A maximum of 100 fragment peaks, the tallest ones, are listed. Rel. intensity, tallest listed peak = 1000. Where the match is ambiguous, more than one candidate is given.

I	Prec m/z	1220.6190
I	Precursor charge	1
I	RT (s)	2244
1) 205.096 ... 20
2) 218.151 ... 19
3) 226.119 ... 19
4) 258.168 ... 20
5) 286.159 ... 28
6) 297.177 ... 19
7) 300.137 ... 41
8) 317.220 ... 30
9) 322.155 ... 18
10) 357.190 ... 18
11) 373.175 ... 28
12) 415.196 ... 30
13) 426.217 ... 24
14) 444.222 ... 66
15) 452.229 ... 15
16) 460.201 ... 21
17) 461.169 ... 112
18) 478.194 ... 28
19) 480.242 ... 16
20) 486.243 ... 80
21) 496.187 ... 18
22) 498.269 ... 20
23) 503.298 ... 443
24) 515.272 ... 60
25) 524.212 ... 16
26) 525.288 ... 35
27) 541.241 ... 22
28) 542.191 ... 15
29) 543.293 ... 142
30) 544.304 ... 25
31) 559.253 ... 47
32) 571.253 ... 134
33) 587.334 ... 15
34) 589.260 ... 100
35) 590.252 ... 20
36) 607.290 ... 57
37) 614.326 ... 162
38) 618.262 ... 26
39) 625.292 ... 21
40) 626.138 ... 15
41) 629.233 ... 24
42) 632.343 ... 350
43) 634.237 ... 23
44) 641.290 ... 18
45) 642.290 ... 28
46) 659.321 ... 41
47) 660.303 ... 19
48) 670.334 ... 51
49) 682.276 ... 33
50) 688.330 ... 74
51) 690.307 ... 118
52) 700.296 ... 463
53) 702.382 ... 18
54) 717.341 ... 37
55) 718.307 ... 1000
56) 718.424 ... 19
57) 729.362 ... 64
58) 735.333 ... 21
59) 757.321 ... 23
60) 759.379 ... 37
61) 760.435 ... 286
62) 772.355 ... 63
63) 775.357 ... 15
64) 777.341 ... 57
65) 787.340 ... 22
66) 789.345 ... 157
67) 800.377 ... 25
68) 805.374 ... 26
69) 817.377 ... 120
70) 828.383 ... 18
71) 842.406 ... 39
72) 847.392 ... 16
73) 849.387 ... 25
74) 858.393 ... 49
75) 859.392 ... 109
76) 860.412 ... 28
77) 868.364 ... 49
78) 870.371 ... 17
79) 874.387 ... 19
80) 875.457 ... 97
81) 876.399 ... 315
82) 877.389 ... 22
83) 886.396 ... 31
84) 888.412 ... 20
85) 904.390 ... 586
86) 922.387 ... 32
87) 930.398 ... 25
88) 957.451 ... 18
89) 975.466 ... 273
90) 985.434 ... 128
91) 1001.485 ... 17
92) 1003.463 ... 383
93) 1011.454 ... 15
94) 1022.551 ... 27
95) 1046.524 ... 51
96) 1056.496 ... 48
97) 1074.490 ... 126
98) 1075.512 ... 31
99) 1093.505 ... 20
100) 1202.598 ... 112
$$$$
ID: [Gln->pyro-Glu]-QSFDKEWVAK (confidence 99%)
Modified residues: cyclisation to pyroglutamate on the N-terminus; Chemical formula: C57H81N13O17; Calculated mass: 1219.5873 Da; Mass error: +20.0 ppm; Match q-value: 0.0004; Protein match: Cytochrome c oxidase subunit 4 isoform 1, mitochondrial (COX4I1, P13073); Position in protein: 131-140; Species: Homo sapiens; Order taken from the database: Q1-S2
Assignments: 218.151 is y2, 317.220 is y3, 503.298 is y4, 632.343 is y5, 760.435 is y6, 875.457 is y7, 1022.551 is y8, 461.169 is b4, 589.260 is b5, 718.307 is b6, 904.390 is b7, 1003.463 is b8, 1074.490 is b9, 614.326 is y5-H2O, 571.253 is b5-H2O, 700.296 is b6-H2O, 886.396 is b7-H2O, 985.434 is b8-H2O, 1056.496 is b9-H2O, 690.307 is a6, 876.399 is a7, 975.466 is a8, 1202.598 is precursor-H2O, 286.159 is WV internal, 357.190 is WVA internal, 373.175 is DKE internal, 415.196 is EWV internal, 426.217 is KEW-H2O internal, 444.222 is KEW internal, 486.243 is EWVA internal, 543.293 is KEWV internal, 559.253 is DKEW internal, 544.304 is KEWV internal iso1, 877.389 is a7 iso1

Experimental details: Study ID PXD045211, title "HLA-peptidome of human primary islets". Sample: Homo sapiens. Sample details: material: pancreatic islets; clinical group: non-diabetic donor; treatment: none (untreated); extract: HLA class I-bound peptides (W6/32 immunoprecipitation). There was no protease digestion in this experiment. Spectra were acquired on timsTOF SCP.